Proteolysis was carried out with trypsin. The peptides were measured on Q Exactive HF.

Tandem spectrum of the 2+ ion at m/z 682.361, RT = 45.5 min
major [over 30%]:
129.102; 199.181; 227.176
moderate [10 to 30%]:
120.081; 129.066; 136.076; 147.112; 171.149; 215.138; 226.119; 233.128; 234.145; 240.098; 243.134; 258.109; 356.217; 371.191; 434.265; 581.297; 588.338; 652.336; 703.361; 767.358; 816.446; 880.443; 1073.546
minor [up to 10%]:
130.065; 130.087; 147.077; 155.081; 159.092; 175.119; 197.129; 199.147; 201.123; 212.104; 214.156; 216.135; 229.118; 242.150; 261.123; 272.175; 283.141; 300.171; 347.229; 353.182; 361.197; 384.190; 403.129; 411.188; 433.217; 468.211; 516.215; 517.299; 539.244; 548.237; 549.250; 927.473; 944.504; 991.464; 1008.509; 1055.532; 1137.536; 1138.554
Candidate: ILEQLDAM(ox)SLSK, firm
Modified residues: oxidation on M8 | Calculated monoisotopic mass: 1362.7065 Da | Intensity explained: 69% | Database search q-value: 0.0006 | Order not shown by the fragments: none
Annotation: 199.181 a(2); 227.176 b(2); 129.102 y(1)-H2O; 767.358 y(7); 240.098 internal EQ-H2O; 880.443 y(8); 234.145 y(2); 703.361 y(7)-CH4SO; 652.336 y(6); 816.446 y(8)-CH4SO; 434.265 y(4); 1073.546 y(10)-CH4SO; 588.338 y(6)-CH4SO; 371.191 internal LEQ; 215.138 internal LE-CO; 258.109 internal EQ; 147.112 y(1); 243.134 internal LE; 581.297 y(5); 356.217 b(3); 944.504 y(9)-CH4SO; 517.299 y(5)-CH4SO; 1137.536 y(10); 353.182 internal LEQ-H2O; 201.123 internal SL; 347.229 y(3); 1008.509 y(9); 384.190 y(7)^2; 242.150 internal QL; 229.118 internal LD; 130.087 y(1)-NH3; 216.135 y(2)-H2O; 991.464 y(9)-NH3; 214.156 internal QL-CO